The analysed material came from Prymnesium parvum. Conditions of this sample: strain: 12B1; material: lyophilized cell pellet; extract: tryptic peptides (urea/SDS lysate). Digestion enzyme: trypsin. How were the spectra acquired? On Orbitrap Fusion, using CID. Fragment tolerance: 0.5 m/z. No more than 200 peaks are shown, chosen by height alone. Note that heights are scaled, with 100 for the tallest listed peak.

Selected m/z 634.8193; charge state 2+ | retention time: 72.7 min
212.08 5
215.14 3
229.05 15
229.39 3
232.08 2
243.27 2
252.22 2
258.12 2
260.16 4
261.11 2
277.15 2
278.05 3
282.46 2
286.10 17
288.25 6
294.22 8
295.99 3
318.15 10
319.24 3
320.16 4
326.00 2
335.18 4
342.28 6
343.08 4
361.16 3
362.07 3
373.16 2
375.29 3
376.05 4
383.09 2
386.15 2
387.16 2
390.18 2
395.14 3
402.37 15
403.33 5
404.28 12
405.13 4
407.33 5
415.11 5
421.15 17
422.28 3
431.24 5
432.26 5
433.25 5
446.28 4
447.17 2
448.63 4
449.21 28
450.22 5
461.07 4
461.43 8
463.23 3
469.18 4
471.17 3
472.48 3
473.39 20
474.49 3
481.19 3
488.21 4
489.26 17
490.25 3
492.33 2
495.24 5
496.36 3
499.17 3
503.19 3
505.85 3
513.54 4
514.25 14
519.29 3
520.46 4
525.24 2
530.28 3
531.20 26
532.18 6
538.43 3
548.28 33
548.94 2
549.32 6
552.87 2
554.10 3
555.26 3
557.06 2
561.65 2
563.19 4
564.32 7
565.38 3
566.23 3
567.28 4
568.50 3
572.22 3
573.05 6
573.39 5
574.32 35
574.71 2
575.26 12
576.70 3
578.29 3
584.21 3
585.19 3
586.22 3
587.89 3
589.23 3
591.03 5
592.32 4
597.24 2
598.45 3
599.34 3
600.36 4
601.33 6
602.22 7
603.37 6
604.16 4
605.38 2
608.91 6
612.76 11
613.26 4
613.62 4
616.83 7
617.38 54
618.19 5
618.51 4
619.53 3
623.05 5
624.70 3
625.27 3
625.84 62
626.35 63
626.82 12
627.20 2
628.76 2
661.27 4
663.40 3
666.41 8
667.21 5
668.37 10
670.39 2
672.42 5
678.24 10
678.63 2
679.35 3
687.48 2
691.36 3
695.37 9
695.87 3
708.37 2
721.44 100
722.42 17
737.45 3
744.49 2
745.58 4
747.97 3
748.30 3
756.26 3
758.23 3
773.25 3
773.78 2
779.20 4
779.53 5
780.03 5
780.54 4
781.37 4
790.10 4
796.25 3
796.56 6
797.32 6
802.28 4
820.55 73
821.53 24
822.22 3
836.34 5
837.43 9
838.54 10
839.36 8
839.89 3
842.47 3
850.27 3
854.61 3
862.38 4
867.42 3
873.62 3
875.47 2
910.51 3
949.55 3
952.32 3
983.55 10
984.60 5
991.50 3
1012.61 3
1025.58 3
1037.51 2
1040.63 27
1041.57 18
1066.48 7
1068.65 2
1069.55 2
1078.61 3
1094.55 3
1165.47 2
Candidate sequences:
#1 NNGYVFTANLR	very high
Elemental formula: C56H85N17O17
Calculated monoisotopic mass: 1267.6309 Da
Matched intensity: 44%
Source protein: Uncharacterized protein (AB1Y20_001598, A0AB34K876)
Protein positions: 4470-4480
Neutral mass: 1267.624 Da
Order taken from the database: none
Identified fragments:
y2 288.25
y3 402.37
y4 473.39
y5 574.32
y6 721.44
y7 820.55
y8 983.55
y9 1040.63
b2 229.05
b3 286.10
b4 449.21
b5 548.28
b6 695.37
b8 867.42
b10 1094.55
b2-NH3 212.08
b4-H2O 431.24
b5-H2O 530.28
b5-NH3 531.20
b6-NH3 678.24
a3 258.12
a4 421.15
p-H2O 2+ 625.84
y3 iso1 403.33
b4 iso1 450.22
y4 iso1 474.49
b5-NH3 iso1 532.18
y6 iso1 722.42
y7 iso1 821.53
y8 iso1 984.60
y9 iso1 1041.57